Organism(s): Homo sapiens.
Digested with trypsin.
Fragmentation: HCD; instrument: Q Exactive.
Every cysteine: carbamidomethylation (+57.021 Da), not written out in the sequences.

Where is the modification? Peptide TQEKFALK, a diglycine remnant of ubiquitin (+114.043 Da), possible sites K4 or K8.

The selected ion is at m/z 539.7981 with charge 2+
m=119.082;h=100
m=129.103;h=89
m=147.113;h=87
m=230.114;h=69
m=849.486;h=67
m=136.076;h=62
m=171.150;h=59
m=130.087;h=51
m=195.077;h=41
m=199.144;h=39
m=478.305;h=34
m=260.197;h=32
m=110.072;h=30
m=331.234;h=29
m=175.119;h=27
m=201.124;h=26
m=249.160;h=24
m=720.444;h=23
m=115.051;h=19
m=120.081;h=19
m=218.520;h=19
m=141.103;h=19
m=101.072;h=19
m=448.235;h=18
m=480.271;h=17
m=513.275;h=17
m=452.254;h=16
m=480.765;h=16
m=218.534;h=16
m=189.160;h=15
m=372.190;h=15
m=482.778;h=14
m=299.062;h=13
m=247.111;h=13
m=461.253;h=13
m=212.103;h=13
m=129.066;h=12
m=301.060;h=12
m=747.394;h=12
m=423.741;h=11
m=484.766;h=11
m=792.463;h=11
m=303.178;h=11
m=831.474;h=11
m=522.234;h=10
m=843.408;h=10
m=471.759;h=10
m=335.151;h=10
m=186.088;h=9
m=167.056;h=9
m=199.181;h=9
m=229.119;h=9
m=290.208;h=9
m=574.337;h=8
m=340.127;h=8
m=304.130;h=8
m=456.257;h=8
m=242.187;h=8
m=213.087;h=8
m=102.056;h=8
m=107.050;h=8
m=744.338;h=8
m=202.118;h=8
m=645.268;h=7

Supporting ion data: y1+ at 147.113, y2+ at 260.197 and y4+ at 478.305. Fit: K4, not K8. Modification site K4, peptide TQEK[+114.0429]FALK.

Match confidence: almost certain
Ions assigned:
147.113,y1+ +K
260.197,y2+ +L
331.234,y3+ +A
478.305,y4+ +F
720.444,y5+ +K[+114.0429]
849.486,y6+ +E
230.114,b2+ +TQ
129.103,y1-H2O+
130.087,y1-NH3+
242.187,y2-H2O+
831.474,y6-H2O+
480.271,y7-H2O++
480.765,y7-NH3++
212.103,b2-H2O+
213.087,b2-NH3+
202.118,a2+
461.253,K[+114.0429]FA internal
574.337,K[+114.0429]FAL internal
101.072,imm. Q
102.056,imm. E
120.081,imm. F